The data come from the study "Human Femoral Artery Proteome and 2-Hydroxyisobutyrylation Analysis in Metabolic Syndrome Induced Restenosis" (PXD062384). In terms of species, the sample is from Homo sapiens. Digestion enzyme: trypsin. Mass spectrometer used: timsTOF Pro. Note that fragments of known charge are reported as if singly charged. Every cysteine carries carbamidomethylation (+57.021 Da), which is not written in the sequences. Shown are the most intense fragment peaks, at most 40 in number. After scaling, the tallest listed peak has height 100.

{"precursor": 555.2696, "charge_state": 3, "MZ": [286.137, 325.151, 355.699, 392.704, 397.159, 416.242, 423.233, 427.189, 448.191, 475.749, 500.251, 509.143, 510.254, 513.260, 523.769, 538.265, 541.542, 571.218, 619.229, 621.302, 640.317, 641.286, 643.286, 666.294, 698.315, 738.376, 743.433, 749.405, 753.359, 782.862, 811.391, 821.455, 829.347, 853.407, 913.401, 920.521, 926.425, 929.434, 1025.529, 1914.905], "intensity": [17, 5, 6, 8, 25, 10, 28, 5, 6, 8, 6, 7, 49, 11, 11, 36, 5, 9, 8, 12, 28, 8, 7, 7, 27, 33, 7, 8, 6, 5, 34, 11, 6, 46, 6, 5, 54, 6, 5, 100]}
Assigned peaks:
y3: 423.233
y4: 538.265
y6: 738.376
y7: 853.407
y13²⁺: 782.862
b3: 397.159
b4: 510.254
b5: 641.286
b6: 698.315
b7: 811.391
b8: 926.425
y5-H2O: 621.302
int. GIN[+0.9840]: 286.137
Rank 1: VCHLMGIN[+0.9840]VTDFTR [firm]
Modifications: deamidation on N8
Formula: C71H114N20O22S2
Theoretical neutral mass: 1662.7858 Da
Mass error: +0.7 ppm